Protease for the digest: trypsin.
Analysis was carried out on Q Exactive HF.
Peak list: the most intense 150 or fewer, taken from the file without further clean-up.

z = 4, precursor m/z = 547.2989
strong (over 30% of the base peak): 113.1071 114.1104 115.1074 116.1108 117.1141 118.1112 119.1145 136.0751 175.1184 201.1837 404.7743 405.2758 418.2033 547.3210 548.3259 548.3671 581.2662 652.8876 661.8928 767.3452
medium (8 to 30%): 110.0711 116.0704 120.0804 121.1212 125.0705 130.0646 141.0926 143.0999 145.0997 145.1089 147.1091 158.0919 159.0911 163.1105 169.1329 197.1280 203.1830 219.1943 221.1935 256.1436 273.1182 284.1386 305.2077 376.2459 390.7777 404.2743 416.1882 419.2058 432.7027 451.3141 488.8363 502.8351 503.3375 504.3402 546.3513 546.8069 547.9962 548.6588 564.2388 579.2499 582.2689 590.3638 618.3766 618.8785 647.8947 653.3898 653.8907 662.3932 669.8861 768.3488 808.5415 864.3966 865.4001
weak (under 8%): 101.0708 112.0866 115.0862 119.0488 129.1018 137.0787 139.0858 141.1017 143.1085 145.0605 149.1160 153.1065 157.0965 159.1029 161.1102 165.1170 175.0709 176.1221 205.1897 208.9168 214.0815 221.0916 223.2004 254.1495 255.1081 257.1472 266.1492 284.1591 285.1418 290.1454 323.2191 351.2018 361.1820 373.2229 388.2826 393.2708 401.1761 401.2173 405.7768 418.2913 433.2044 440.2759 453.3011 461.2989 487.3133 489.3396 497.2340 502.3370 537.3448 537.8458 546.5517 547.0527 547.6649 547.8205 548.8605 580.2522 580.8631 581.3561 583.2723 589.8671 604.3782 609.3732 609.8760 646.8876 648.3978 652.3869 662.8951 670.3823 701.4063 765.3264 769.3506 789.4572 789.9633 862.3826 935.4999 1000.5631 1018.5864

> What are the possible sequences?
[iTRAQ8plex]-AK[iTRAQ8plex]PVSSGSPWYGADR (0.99)

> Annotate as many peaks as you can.
ion	m/z
immonium R-NH3	112.0866
tag reporter	113.1071
tag reporter	114.1104
tag reporter	115.1074
tag reporter	116.1108
tag reporter	117.1141
tag reporter	118.1112
tag reporter	119.1145
tag reporter	121.1212
immonium Y	136.0751
immonium Y isotope	137.0787
SG internal	145.0605
y1-NH3	158.0919
immonium W	159.0911
PV-CO internal	169.1329
SS internal	175.0709
y1	175.1184
y1 isotope	176.1221
PV internal	197.1280
YG internal	221.0916
PW-CO internal	256.1436
PW-CO internal isotope	257.1472
PVS-H2O internal	266.1492
y2-NH3	273.1182
PW internal	284.1386
PVS internal	284.1591
PW internal isotope	285.1418
y2	290.1454
y3	361.1820
b1	376.2459
y4-NH3	401.1761
b2 2+	404.7743
b2 2+ isotope	405.2758
b2 2+ 2nd isotope	405.7768
y4	418.2033
y4 isotope	419.2058
y7 2+	432.7027
y7 2+ isotope	433.2044
b3 2+	453.3011
b4 2+	502.8351
b4 2+ isotope	503.3375
b5-H2O 2+	537.3448
b5-H2O 2+ isotope	537.8458
y5-NH3	564.2388
b6-H2O 2+	580.8631
y5	581.2662
b6-NH3 2+	581.3561
y5 isotope	582.2689
y5 2nd isotope	583.2723
b6 2+	589.8671
b7-H2O 2+	609.3732
b7-H2O 2+ isotope	609.8760
b7 2+	618.3766
b7 2+ isotope	618.8785
b8-H2O 2+	652.8876
b8-H2O 2+ isotope	653.3898
b8-H2O 2+ 2nd isotope	653.8907
b8 2+	661.8928
b8 2+ isotope	662.3932
b8 2+ 2nd isotope	662.8951
b9-H2O 2+	701.4063
y6	767.3452
y6 isotope	768.3488
y6 2nd isotope	769.3506
b2	808.5415
y7	864.3966
y7 isotope	865.4001

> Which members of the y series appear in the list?
y1, y2, y3, y4, y5, y6 and y7.

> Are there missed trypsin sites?
It has none.